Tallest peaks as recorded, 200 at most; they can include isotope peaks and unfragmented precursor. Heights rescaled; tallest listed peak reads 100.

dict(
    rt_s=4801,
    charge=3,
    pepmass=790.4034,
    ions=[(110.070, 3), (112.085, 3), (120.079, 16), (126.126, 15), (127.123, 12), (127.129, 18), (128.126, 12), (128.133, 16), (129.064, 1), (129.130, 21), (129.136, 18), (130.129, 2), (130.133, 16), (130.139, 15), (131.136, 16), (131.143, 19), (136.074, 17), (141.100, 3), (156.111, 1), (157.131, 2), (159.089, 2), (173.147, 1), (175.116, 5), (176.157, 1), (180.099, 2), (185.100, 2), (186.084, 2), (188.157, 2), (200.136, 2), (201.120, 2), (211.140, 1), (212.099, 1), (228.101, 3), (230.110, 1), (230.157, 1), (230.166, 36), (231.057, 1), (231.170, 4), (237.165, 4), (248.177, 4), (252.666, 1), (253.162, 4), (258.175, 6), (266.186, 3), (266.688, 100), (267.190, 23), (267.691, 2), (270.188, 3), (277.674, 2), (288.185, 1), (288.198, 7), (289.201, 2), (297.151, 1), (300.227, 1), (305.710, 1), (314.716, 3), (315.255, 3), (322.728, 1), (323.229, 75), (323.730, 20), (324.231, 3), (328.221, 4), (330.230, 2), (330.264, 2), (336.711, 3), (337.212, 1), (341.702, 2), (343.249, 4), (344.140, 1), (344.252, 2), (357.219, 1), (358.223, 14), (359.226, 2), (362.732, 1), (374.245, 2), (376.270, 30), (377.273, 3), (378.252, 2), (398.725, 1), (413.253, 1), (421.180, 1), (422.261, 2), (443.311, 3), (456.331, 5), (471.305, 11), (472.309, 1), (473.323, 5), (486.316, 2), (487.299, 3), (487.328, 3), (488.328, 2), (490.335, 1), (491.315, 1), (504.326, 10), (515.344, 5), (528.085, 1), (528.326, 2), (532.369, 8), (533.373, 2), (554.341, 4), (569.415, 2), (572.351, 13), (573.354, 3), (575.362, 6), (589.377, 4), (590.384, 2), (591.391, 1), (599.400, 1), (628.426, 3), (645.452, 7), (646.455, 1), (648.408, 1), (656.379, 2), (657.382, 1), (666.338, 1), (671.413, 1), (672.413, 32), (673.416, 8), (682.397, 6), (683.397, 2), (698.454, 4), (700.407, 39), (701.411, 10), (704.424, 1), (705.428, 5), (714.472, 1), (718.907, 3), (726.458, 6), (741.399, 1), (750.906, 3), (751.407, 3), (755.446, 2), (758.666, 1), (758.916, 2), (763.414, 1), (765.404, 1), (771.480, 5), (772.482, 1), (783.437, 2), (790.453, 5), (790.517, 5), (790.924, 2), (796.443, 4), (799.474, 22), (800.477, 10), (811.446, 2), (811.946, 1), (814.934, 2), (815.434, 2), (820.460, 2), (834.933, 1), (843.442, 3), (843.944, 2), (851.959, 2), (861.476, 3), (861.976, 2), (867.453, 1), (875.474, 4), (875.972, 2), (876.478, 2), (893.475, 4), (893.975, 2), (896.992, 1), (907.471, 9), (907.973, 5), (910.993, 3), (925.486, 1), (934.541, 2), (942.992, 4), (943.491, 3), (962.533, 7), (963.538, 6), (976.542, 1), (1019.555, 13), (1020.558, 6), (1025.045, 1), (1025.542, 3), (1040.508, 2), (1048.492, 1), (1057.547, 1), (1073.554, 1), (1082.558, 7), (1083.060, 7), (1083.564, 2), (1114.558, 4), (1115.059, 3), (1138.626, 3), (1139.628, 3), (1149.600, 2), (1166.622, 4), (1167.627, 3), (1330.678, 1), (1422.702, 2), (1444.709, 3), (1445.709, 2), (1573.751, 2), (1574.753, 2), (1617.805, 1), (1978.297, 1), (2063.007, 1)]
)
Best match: [+229.1629]-QITQVYGFYDEC[+47.9847]LRK[+229.1629]
Confidence in the match: 0.90
Elemental formula: C100[13C]8H167N23[15N]2O32S
Backbone bonds with an ion: 14 of 14
Stretches of unproven order: none
Explained peaks:
- 266.688: y2(2+)
- 323.229: y3(2+)
- 700.407: b4
- 230.166: cleaved tag
- 672.413: a4
- 376.270: y1
- 267.190: y2(2+) M+1
- 799.474: b5
- 129.130: tag reporter
- 323.730: y3(2+) M+1
- 131.143: tag reporter
- 129.136: tag reporter
- 127.129: tag reporter
- 136.074: immonium Y
- 131.136: tag reporter
- 128.133: tag reporter
- 130.133: tag reporter
- 120.079: immonium F
- 126.126: tag reporter
- 130.139: tag reporter
- 358.223: b1
- 572.351: b3
- 1019.555: b7
- 128.126: tag reporter
- 127.123: tag reporter
- 471.305: b2
- 800.477: b5 M+1
- 701.411: b4 M+1
- 907.471: y5-H2O
- 673.416: a4 M+1
- 532.369: y2
- 962.533: b6
- 645.452: y3
- 682.397: b4-H2O
- 258.175: y2-NH3(2+)
- 1020.558: b7 M+1
- 963.538: b6 M+1
- 771.480: a5
- 515.344: y2-NH3
- 231.170: cleaved tag M+1
- 554.341: b3-H2O
- 1166.622: b8
- 796.443: y4
- 377.273: y1 M+1
- 314.716: y3-NH3(2+)
- 1138.626: a8
- 573.354: b3 M+1
- 443.311: a2
- 1167.627: b8 M+1
- 112.085: immonium R-NH3
- 1444.709: b10
- 628.426: y3-NH3
- 324.231: y3(2+) M+2
- 270.188: internal LR
- 1139.628: a8 M+1
- 330.230: a1
- 1574.753: b11 M+1
- 1445.709: b10 M+1
- 1573.751: b11
- 934.541: a6
- 359.226: b1 M+1
- 130.129: tag reporter
- 1040.508: y6
- 267.691: y2(2+) M+2
- 683.397: b4-H2O M+1
- 1149.600: b8-NH3
- 533.373: y2 M+1
- 925.486: y5
- 772.482: a5 M+1
- 398.725: y4(2+)
- 212.099: internal TQ-H2O
- 421.180: internal C[+47.9847]LR
- 230.110: internal TQ
- 646.455: y3 M+1
- 472.309: b2 M+1

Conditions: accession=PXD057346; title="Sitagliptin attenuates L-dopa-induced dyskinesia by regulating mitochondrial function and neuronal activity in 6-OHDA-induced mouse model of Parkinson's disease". Taxon: Mus musculus. Proteins were subjected to digestion with trypsin. Instrument used: Orbitrap Exploris 240. Fragmentation used: HCD.